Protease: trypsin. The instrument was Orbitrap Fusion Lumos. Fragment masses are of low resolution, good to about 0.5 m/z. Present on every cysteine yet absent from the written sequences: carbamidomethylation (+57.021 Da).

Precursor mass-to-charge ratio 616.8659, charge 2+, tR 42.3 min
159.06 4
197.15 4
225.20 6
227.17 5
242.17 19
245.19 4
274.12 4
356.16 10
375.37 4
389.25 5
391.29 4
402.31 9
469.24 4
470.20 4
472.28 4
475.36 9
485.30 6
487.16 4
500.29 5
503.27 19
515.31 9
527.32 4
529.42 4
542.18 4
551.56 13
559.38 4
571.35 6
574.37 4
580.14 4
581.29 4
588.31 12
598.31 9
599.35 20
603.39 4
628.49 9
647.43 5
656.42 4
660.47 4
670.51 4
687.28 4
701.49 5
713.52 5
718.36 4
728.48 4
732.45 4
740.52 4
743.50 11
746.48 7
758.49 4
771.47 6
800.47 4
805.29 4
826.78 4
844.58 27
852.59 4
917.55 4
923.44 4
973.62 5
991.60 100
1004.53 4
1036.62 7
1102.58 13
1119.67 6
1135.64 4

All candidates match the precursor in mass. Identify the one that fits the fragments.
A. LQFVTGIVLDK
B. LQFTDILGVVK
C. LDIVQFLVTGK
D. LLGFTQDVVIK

B. Tally of matched b and y ions: 6 for A, 10 for B, 3 for C and 6 for D.

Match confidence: 99%
Peak labels: 225.20 is b2-NH3; 242.17 is b2; 389.25 is b3; 402.31 is y4; 472.28 is b4-H2O; 515.31 is y5; 551.56 is y10-H2O^2+; 588.31 is b5-NH3; 628.49 is y6; 718.36 is b6; 743.50 is y7; 844.58 is y8; 973.62 is y9-H2O; 991.60 is y9; 1102.58 is y10-NH3; 1119.67 is y10